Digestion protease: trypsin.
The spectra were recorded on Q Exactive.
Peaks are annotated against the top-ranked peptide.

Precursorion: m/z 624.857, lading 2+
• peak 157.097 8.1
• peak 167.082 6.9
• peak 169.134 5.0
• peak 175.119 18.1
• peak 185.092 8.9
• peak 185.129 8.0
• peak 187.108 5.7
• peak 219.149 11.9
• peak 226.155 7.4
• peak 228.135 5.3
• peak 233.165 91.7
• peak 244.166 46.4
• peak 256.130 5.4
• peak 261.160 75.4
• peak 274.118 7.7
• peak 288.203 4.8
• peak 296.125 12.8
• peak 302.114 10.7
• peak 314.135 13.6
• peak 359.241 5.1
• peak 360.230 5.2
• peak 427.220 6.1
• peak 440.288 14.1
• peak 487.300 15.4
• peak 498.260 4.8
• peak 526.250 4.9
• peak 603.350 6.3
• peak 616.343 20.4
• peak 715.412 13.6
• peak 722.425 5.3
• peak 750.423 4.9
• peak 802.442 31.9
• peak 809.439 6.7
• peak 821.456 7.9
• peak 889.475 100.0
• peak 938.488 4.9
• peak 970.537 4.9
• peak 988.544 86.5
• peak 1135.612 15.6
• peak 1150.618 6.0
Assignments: 889.475 is y(8) | 233.165 is a(2) | 988.544 is y(9) | 261.160 is b(2) | 802.442 is y(7) | 616.343 is y(5) | 175.119 is y(1) | 1135.612 is y(10) | 487.300 is y(4) | 715.412 is y(6) | 185.129 is AI internal | 187.108 is VS internal | 360.230 is b(3) | 359.241 is y(3) | 970.537 is y(9)-H2O | 288.203 is y(2)
Sequence: IFVSSVEQAIR
Confidence in the match: 0.99
Not ruled out: none in contention
Modifications: none
Formula: C56H93N15O17
Calculated monoisotopic mass: 1247.6874 Da
Share of listed intensity explained: 69%
Backbone bonds with an ion: 10 of 10
Precursor neutral mass: 1247.699 Da
Order not shown by the fragments: none